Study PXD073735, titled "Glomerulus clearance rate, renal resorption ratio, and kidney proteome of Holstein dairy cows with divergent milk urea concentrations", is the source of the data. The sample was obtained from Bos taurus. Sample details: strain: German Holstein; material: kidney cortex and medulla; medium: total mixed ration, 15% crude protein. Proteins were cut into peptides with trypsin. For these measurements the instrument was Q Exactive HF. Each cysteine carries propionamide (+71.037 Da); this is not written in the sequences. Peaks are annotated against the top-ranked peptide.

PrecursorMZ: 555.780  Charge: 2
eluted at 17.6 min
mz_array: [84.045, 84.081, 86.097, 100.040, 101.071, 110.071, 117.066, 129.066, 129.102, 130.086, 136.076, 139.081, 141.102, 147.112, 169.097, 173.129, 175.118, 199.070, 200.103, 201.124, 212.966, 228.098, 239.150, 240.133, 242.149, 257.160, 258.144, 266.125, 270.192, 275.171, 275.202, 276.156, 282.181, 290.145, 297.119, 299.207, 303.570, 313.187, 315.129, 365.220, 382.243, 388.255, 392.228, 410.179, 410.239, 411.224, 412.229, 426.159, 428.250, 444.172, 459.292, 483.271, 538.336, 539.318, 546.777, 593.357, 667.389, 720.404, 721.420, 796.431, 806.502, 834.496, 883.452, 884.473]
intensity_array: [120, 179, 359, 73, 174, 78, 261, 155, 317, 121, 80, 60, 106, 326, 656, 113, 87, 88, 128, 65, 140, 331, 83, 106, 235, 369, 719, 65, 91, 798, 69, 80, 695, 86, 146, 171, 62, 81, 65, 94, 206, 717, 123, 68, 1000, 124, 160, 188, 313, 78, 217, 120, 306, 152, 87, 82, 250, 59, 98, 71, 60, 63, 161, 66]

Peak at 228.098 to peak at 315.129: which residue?
The separation is 87.031, consistent with serine (S) at residue mass 87.032.

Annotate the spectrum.
* 147.112 = y1+ +K
* 275.171 = y2+ +Q
* 412.229 = y3+ +H
* 483.271 = y4+ +A
* 667.389 = y6+ +LA
* 796.431 = y7+ +E
* 883.452 = y8+ +S
* 100.040 = b1+ +(fo)-A
* 228.098 = b2+ +Q
* 315.129 = b3+ +S
* 444.172 = b4+ +E
* 129.102 = y1-H2O+
* 130.086 = y1-NH3+
* 257.160 = y2-H2O+
* 258.144 = y2-NH3+
* 297.119 = b3-H2O+
* 426.159 = b4-H2O+
* 200.103 = a2+
* 546.777 = p-H2O++
* 84.045 = imm(E-H2O)
* 84.081 = imm(K-NH3)
* 86.097 = imm(L/I)
* 101.071 = imm(Q)
* 110.071 = imm(H)

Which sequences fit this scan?
(fo)-AQSELAAHQK 0.90

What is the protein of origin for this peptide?
Proteasome subunit alpha type-1 (PSMA1, Q3T0X5), residues 52 to 61.

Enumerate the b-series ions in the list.
b1, b2, b3 and b4.